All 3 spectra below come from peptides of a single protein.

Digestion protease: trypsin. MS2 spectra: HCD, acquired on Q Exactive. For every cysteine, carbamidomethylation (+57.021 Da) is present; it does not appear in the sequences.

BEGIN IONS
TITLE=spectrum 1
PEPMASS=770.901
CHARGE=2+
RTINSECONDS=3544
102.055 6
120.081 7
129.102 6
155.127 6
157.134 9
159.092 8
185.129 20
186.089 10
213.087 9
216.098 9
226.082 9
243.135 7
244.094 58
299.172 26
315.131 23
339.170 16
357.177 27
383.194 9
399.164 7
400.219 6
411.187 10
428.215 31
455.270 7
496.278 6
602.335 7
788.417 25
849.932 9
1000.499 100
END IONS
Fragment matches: 155.127 = y1; 455.270 = y4; 602.335 = y5; 788.417 = y6; 1000.499 = y8; 185.129 = b2; 299.172 = b3; 428.215 = b4; 411.187 = b4-NH3; 157.134 = a2; 400.219 = a4; 186.089 = int. AN; 213.087 = int. PD; 216.098 = int. NE-CO; 226.082 = int. NE-H2O; 243.135 = int. EL; 244.094 = int. NE; 315.131 = int. ANE; 339.170 = int. NEL-H2O; 357.177 = int. NEL; 399.164 = int. PDW; 102.055 = Imm-E; 120.081 = Imm-F; 159.092 = Imm-W
ID: LANELPDWFQTAK[Label:13C(6)15N(2)]
P(correct): 99%

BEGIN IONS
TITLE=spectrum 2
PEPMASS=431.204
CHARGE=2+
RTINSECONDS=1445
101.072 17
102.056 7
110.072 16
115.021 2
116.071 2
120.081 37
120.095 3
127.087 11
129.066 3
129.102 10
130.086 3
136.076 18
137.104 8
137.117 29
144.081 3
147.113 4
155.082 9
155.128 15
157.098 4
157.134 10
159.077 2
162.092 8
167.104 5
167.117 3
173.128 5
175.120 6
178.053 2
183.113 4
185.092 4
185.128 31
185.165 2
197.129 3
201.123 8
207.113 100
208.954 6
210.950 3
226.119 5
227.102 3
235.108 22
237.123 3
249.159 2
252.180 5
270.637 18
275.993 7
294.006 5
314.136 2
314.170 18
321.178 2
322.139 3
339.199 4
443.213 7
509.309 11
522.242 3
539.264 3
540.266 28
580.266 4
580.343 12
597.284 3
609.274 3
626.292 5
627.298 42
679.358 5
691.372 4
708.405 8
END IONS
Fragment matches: 185.128 = y1; 314.170 = y2; 443.213 = y3; 540.266 = y4; 270.637 = y4 2+; 627.298 = y5; 235.108 = b2; 322.139 = b3; 167.117 = y1-H2O; 207.113 = a2; 157.098 = int. SP-CO; 185.092 = int. SP; 227.102 = int. PE; 314.136 = int. SPE; 102.056 = Imm-E; 120.081 = Imm-F
ID: SFSPEER[Label:13C(6)15N(4)]
P(correct): 98%

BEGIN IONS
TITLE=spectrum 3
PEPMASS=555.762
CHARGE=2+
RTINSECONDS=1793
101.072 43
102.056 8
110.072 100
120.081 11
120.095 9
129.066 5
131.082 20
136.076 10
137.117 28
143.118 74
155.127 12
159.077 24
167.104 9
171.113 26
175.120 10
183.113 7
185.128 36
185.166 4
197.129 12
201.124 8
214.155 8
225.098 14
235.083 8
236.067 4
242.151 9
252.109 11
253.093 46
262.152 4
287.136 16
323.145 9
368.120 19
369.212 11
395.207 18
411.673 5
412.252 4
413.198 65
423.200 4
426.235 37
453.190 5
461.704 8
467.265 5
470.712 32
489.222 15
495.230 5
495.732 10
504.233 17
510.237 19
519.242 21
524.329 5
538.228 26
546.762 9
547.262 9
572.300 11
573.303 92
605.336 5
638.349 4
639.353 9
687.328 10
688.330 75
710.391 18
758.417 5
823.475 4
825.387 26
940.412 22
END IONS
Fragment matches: 185.128 = y1; 369.212 = y3; 426.235 = y4; 573.303 = y5; 688.330 = y6; 825.387 = y7; 413.198 = y7 2+; 940.412 = y8; 470.712 = y8 2+; 171.113 = b2; 423.200 = b4; 538.228 = b5; 461.704 = y8-H2O 2+; 143.118 = a2; 395.207 = a4; 546.762 = precursor-H2O 2+; 225.098 = int. DH-CO; 253.093 = int. DH; 368.120 = int. DHD; 110.072 = Imm-H; 120.081 = Imm-F; 547.262 = precursor-H2O 2+ iso1
ID: GLDHDFGPSR[Label:13C(6)15N(4)]
P(correct): 90%

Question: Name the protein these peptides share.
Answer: Tight junction protein 2 (TJP2, Q9UDY2, Homo sapiens).

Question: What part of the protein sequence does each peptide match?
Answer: GLDHDFGPSR (224-233), SFSPEER (413-419), LANELPDWFQTAK (747-759).

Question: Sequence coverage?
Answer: 3% of the protein: 30 of 1190 residues.